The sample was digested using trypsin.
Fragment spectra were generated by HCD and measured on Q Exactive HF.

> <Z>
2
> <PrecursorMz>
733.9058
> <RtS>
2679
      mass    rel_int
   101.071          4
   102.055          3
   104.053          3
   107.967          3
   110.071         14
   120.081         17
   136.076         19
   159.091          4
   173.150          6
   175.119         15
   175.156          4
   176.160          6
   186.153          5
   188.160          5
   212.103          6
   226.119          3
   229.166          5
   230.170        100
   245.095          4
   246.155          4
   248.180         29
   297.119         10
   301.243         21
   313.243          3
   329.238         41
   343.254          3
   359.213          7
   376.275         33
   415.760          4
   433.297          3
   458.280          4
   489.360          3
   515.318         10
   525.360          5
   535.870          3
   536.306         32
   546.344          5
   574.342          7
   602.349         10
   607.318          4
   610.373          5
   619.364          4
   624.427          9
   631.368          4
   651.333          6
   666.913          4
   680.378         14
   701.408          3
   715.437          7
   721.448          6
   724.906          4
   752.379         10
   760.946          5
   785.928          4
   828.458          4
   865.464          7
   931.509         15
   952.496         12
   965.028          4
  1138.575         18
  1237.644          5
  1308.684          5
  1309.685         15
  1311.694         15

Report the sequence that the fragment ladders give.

The precursor at m/z 733.9058 with charge 2+ has a neutral mass of 1465.797 Da.

y series read C-terminus first; origin at water plus a proton (19.018):
y1 376.275: +357.257 = K(+229.16)
y2 536.306: +160.031 = C(+57.02)
y3 651.333: +115.027 = maybe D
y4 752.379: +101.046 = T
y5 865.464: +113.085 = L/I
y6 952.496: +87.032 = S
y7 1138.575: +186.079 = W
The whole peptide (MH+) lies 328.23 above the last y ion, matching V with the terminal +229.16

In the b series, reading runs from the N-terminus and begins at a proton (1.007):
b1 329.238: +328.231 = V with the terminal +229.16
b2 515.318: +186.080 = W
b3 602.349: +87.031 = S
b4 715.437: +113.088 = L/I
b6 931.509: +216.072 = a gap that fits D + T, or E + S (order open)
Step from the final b ion to the whole peptide (MH+ - H2O): 517.28 = a gap that fits C(+57.02) + K(+229.16) (order open)

Together the steps give (tmt)-VWSLT[gap 115.027]C(cam)K(tmt), with each open stretch written as its mass. L = Leu or Ile.

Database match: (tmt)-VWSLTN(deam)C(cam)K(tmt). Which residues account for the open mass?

N(deam) weighs 115.027, for the gap of 115.027.
Whole peptide: calculated 1465.800 Da, measured 1465.797.

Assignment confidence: firm
Matched peaks: 159.091 -> W immonium | 230.170 -> cleaved tag | 301.243 -> a(1) | 329.238 -> b(1) | 376.275 -> y(1) | 515.318 -> b(2) | 536.306 -> y(2) | 602.349 -> b(3) | 651.333 -> y(3) | 715.437 -> b(4) | 724.906 -> parent-H2O²⁺ | 752.379 -> y(4) | 865.464 -> y(5) | 931.509 -> b(6) | 952.496 -> y(6) | 1138.575 -> y(7)